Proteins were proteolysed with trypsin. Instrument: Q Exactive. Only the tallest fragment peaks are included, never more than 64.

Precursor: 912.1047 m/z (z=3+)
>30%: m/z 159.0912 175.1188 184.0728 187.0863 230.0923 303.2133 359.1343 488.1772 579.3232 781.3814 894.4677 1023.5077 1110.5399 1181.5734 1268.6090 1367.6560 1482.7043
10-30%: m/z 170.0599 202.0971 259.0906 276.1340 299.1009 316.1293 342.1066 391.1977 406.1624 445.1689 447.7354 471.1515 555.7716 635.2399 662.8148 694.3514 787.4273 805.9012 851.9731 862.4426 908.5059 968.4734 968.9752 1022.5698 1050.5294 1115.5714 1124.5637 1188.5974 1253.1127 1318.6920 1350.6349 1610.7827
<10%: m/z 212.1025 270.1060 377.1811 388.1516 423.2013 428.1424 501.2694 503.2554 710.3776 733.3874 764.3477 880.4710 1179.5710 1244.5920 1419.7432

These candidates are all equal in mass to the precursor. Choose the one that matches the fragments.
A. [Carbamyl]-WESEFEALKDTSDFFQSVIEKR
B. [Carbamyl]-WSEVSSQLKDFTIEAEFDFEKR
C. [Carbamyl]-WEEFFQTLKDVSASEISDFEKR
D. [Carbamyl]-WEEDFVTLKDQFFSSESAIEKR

The answer is C, [Carbamyl]-WEEFFQTLKDVSASEISDFEKR. How many b and y ions match? 6 for A, 7 for B, 24 for C and 7 for D.

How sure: high
Assigned peaks: 175.1188 -> y(1), 303.2133 -> y(2), 579.3232 -> y(4), 694.3514 -> y(5), 781.3814 -> y(6), 391.1977 -> y(6)^2, 894.4677 -> y(7), 447.7354 -> y(7)^2, 1023.5077 -> y(8), 1110.5399 -> y(9), 555.7716 -> y(9)^2, 1181.5734 -> y(10), 1268.6090 -> y(11), 1482.7043 -> y(13), 1610.7827 -> y(14), 805.9012 -> y(14)^2, 862.4426 -> y(15)^2, 1050.5294 -> y(18)^2, 1188.5974 -> y(20)^2, 1253.1127 -> y(21)^2, 230.0923 -> b(1), 359.1343 -> b(2), 488.1772 -> b(3), 635.2399 -> b(4), 764.3477 -> y(6)-NH3, 503.2554 -> y(8)-H2O^2, 1350.6349 -> y(12)-NH3, 1179.5710 -> y(20)-H2O^2, 1244.5920 -> y(21)-NH3^2, 202.0971 -> a(1), 1367.6560 -> precursor^2, 259.0906 -> int(EE), 276.1340 -> int(FQ), 377.1811 -> int(FQT), 388.1516 -> int(EEF-H2O), 406.1624 -> int(EEF), 423.2013 -> int(FFQ), 159.0912 -> imm W